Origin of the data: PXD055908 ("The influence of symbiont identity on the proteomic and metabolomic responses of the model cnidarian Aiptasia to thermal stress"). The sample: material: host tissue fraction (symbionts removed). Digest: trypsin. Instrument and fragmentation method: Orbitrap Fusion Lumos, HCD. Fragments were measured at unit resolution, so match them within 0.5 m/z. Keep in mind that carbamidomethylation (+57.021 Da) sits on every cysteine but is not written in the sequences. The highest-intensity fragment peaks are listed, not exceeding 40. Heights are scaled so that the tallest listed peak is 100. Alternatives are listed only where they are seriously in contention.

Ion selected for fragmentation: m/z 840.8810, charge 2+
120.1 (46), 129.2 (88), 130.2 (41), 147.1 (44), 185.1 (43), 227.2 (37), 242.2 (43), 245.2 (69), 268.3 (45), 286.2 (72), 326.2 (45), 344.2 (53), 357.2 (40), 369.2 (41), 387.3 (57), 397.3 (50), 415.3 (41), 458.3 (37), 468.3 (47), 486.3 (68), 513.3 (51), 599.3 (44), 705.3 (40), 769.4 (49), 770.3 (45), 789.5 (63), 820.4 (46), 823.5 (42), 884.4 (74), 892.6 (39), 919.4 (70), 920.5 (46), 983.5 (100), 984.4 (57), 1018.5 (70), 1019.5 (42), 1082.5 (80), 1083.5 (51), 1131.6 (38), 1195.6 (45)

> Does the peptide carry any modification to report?
Yep: oxidation on M14.

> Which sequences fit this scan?
1. EDVAALVVDNGSGM(ox)CK, probability 99%

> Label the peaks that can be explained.
y1+ = 147.1, y7+ = 769.4, y8+ = 884.4, y9+ = 983.5, y10+ = 1082.5, y11+ = 1195.6, b2+ = 245.2, b3+ = 344.2, b4+ = 415.3, b5+ = 486.3, b6+ = 599.3, y1-H2O+ = 129.2, b2-H2O+ = 227.2, b3-H2O+ = 326.2, b4-H2O+ = 397.3, b5-H2O+ = 468.3, a4+ = 387.3, a5+ = 458.3, y9+ iso1 = 984.4, y10+ iso1 = 1083.5

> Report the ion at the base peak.
m/z 983.5, ion y9+, the last 9 residues (VDNGSGMCK), charge 1+.

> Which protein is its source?
Actin (A0A913Y8A7), residues 4 to 19; the same sequence is also encoded elsewhere (other genes: 1).